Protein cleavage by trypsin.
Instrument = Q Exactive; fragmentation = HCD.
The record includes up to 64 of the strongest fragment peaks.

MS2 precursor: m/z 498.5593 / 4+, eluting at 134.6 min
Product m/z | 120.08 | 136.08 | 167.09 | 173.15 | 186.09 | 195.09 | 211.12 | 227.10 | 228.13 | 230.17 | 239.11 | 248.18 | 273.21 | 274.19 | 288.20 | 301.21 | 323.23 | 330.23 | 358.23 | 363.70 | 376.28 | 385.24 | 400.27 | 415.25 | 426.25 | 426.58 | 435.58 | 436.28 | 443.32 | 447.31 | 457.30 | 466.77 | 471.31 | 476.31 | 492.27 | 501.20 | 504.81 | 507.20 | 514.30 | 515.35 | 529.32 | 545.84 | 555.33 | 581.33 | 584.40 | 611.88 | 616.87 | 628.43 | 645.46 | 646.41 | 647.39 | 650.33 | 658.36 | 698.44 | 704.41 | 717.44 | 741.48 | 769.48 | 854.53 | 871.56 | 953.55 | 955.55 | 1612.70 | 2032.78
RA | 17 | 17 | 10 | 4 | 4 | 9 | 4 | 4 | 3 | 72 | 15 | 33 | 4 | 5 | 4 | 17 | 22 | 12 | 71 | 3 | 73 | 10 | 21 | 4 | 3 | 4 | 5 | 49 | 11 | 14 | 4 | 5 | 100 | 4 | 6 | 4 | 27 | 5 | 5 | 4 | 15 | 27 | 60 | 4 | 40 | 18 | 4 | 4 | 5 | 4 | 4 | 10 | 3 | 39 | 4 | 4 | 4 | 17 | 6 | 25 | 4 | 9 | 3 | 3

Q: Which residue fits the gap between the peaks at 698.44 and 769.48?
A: The residue mass of alanine (A) is 71.04, which matches the gap of 71.04.

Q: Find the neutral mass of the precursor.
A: 1990.208 Da, the result of (m/z minus 1.00728) times 4.

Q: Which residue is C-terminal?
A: Lysine (K)

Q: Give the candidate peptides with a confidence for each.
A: [+229.1629]-QLLNAITHPEIRK[+229.1629] (99%)

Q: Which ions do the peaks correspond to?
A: 186.09 is int(NA), 211.12 is int(TH-CO), 227.10 is int(PE), 228.13 is int(LN), 230.17 is whole tag, 239.11 is int(TH), 323.23 is y3²⁺, 330.23 is a1, 358.23 is b1, 376.28 is y1, 436.28 is y5²⁺, 443.32 is a2, 471.31 is b2, 504.81 is y6²⁺, 515.35 is y2-NH3, 555.33 is y7²⁺, 584.40 is b3, 611.88 is y8²⁺, 628.43 is y3-NH3, 645.46 is y3, 647.39 is y9²⁺, 698.44 is b4, 704.41 is y10²⁺, 741.48 is a5, 769.48 is b5, 854.53 is y5-NH3, 871.56 is y5

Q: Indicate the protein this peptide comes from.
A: Dephospho-CoA kinase domain-containing protein (DCAKD, Q8WVC6), residues 81 to 93.

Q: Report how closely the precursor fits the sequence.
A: Compared with the calculated m/z (498.5596), the error amounts to -0.6 ppm.

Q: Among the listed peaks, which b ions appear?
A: b1, b2, b3, b4 and b5.

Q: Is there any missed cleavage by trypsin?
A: 1 missed, following R12.